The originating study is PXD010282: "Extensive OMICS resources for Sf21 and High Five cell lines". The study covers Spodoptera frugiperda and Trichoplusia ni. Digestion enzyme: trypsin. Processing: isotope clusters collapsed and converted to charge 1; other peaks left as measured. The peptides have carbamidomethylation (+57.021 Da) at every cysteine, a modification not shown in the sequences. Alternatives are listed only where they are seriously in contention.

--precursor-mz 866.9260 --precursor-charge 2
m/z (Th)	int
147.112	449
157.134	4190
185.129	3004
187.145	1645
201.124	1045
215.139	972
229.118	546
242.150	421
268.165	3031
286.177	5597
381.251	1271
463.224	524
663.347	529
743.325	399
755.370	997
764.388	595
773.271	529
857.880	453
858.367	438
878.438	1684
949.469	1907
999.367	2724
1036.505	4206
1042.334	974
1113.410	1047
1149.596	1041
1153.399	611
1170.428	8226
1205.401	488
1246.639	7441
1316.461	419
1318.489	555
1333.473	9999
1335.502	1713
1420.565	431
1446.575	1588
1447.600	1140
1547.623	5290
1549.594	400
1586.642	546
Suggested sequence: DLGNSPLSANTTVNSSR
ID confidence: 99%
Modifications: none; Intensity explained: 25%; Bonds covered: 9 of 16; Protein: Transmembrane and coiled-coil domains protein 2 isoform X1 (LOC113498096, A0A7E5VZP8); Position in protein: 76-92; Measured neutral mass: 1731.837 Da; Residues the ladder does not order: D1-L2, G3-S5, T12-V13, N14-R17
Peak assignments:
ion	m/z
y4	463.224
y6	663.347
y7	764.388
y8	878.438
y9	949.469
y10	1036.505
y11	1149.596
y12	1246.639
b2	229.118
a2	201.124